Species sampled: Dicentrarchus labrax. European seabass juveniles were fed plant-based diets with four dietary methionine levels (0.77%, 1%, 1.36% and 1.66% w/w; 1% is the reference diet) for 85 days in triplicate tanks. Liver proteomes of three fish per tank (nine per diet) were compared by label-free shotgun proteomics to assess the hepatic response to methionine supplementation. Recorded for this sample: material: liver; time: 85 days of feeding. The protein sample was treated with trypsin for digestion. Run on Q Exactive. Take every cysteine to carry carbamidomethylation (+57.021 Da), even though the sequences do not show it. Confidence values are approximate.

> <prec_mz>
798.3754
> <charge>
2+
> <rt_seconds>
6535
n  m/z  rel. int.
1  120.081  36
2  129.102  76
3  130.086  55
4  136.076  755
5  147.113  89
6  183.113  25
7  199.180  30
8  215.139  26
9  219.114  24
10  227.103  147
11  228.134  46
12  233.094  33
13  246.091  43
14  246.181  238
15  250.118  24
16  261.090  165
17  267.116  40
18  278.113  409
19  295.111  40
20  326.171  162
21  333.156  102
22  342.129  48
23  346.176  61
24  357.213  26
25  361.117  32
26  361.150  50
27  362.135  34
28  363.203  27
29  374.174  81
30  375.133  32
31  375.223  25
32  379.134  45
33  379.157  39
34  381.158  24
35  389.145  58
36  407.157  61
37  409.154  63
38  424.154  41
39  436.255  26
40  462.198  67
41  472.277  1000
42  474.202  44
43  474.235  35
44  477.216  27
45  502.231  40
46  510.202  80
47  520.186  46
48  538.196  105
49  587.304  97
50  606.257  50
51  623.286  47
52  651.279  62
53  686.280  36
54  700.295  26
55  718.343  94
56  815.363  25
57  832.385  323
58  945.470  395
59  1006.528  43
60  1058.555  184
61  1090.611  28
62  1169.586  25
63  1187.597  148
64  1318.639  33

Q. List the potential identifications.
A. GGYMEIINMDPEVK
Confidence in the match: firm, 99%

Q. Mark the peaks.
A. 147.113 = y1, 246.181 = y2, 375.223 = y3, 472.277 = y4, 587.304 = y5, 718.343 = y6, 832.385 = y7, 945.470 = y8, 1058.555 = y9, 1187.597 = y10, 1318.639 = y11, 278.113 = b3, 409.154 = b4, 538.196 = b5, 651.279 = b6, 129.102 = y1-H2O, 130.086 = y1-NH3, 357.213 = y3-H2O, 815.363 = y7-NH3, 1169.586 = y10-H2O, 520.186 = b5-H2O, 250.118 = a3, 381.158 = a4, 510.202 = a5, 623.286 = a6, 227.103 = int PE, 228.134 = int IN, 233.094 = int ME-CO, 246.091 = int NM, 261.090 = int ME, 267.116 = int YM-CO, 295.111 = int YM, 326.171 = int PEV, 342.129 = int DPE, 361.117 = int NMD, 374.174 = int MEI, 424.154 = int YME, 474.202 = int INMD, 136.076 = immonium Y

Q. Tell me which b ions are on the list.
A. b3, b4, b5 and b6.

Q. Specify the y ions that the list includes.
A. y1, y2, y3, y4, y5, y6, y7, y8, y9, y10 and y11.